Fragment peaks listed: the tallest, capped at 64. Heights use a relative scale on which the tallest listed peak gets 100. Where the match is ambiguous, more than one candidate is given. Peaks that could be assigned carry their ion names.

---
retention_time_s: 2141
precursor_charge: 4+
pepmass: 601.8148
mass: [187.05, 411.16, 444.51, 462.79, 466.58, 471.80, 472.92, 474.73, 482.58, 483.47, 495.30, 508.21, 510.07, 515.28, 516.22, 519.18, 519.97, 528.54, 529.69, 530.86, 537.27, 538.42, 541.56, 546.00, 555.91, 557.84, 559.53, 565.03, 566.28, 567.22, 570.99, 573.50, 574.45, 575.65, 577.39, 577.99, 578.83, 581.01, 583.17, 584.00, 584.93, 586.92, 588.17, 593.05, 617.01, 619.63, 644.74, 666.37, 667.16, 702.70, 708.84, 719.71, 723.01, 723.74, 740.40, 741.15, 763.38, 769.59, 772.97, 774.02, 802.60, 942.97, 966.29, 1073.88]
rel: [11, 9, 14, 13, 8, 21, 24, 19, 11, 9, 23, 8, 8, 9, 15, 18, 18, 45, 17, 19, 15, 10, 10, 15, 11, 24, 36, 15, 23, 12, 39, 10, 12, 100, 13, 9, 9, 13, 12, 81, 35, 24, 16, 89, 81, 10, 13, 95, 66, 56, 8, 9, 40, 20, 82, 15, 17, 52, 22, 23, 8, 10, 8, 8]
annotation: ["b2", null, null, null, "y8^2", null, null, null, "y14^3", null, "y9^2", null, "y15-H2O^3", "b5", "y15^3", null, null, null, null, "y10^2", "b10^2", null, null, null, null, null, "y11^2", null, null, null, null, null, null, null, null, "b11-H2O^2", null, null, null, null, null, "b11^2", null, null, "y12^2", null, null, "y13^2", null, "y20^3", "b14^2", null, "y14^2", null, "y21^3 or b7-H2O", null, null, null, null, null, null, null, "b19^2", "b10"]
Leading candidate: VSISKENTTIVDGAGQKSDIEGR, probability 0.99
PTMs: none | Precursor mass error: +2.5 ppm | Share of listed intensity explained: 35% | Precursor neutral mass: 2403.230 Da | Order taken from the database: V1-S2, S4-K5, E6-T8, Q16-D19, I20-R23

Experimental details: Digestion enzyme: trypsin. MS used: LTQ Orbitrap Elite. Expect fragment mass errors of up to 0.5 m/z.